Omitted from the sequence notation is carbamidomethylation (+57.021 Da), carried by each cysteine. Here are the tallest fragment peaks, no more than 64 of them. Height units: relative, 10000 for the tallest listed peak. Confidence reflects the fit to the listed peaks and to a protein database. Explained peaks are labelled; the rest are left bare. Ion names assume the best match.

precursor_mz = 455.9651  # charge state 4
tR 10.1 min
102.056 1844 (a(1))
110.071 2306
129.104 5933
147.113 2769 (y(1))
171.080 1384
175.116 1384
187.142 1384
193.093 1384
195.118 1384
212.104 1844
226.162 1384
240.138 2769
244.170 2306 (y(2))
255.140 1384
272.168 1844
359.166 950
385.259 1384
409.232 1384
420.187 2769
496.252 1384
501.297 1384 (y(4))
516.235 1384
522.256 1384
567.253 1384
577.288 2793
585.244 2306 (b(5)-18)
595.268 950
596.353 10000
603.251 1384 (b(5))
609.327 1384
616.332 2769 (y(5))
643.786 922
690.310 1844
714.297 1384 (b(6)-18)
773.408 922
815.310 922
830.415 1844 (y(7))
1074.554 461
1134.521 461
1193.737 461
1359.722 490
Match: ESKEEETSADVDEKPK
Estimated confidence: 0.90
Could also be: n/a
Precursor error: -0.6 ppm
Cleavages seen: 6 of 15
Protein: Monocarboxylate transporter 1 (SLC16A1, G1TCC1)
Protein positions: 461-476
Protein's organism: Oryctolagus cuniculus
Observed mass: 1819.831 Da
Order not shown by the fragments: E1-E5, E6-A9, D10-V11, E13-K14

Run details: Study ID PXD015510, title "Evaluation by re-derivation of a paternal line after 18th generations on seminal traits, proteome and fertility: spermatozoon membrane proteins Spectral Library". Source species: Oryctolagus cuniculus cuniculus. The study asks whether 18 generations of selection for daily growth in a paternal rabbit line changed seminal traits, seminal plasma and sperm proteome, and fertility, comparing two groups re-derived from vitrified embryos. This dataset is the spectral library for spermatozoon membrane proteins, built from a pool of all membrane samples. Sample details: strain: paternal line R; material: spermatozoa. Digestion protease: trypsin. Instrument = TripleTOF 5600.